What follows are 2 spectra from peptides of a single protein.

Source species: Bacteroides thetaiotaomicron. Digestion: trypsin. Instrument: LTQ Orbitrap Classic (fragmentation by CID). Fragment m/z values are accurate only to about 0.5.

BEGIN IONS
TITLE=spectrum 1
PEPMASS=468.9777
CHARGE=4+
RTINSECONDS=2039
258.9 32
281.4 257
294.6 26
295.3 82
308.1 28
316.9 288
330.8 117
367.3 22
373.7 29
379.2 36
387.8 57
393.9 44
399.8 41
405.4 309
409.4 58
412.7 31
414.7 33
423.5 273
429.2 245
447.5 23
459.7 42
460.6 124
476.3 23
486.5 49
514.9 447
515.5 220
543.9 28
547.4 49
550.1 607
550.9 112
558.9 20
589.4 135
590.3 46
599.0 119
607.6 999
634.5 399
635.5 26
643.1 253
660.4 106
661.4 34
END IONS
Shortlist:
  AKEFIANAGNAEHM[Oxidation]PEK - very strong
What each peak is: b_5++ at 295.3, b_6++ at 330.8, y_11+++ at 405.4, b_8++ at 423.5, y_12+++ or y_7++ at 429.2, b_4 at 476.3, y_9++ at 514.9, y_10++ at 550.1, b_5 at 589.4, b_5 isotope at 590.3, y_11++ at 607.6, y_12++ at 643.1, b_6 at 660.4, b_6 isotope at 661.4

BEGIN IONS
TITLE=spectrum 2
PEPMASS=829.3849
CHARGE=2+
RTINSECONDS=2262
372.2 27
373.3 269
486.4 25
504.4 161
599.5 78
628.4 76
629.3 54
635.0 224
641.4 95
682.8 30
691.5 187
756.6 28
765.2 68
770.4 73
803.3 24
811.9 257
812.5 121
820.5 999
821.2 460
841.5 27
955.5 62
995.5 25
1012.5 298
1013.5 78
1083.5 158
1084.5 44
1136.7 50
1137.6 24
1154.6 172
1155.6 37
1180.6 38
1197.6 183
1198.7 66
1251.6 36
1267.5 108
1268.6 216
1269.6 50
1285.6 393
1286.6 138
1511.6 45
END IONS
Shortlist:
  EFIANAGNAEHMPEK - very strong
What each peak is: b_3-H2O at 372.2, y_3 at 373.3, y_4-H2O at 486.4, y_4 at 504.4, y_11++ at 599.5, b_6-H2O at 628.4, y_12++ at 635.0, y_5 at 641.4, y_13++ at 691.5, y_14++ at 765.2, y_6 at 770.4, parent-H2O++ at 820.5, y_7 at 841.5, y_8 at 955.5, y_9-NH3 at 995.5, y_9 at 1012.5, y_9 isotope at 1013.5, y_10 at 1083.5, y_10 isotope at 1084.5, b_11-H2O at 1136.7, b_11 at 1154.6, b_11 isotope at 1155.6, y_11-NH3 at 1180.6, y_11 at 1197.6, y_11 isotope at 1198.7, y_12-NH3 at 1251.6, b_12-H2O at 1267.5, y_12 at 1268.6, y_12 isotope at 1269.6, b_12 at 1285.6, b_12 isotope at 1286.6, b_14 at 1511.6

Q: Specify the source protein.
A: Biopolymer transport protein ExbD/TolR (BatF92_33550, A0A139JTP0).

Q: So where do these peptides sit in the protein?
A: AKEFIANAGNAEHMPEK (90-106), EFIANAGNAEHMPEK (92-106).

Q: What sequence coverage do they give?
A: Coverage = 17/197 residues = 9%.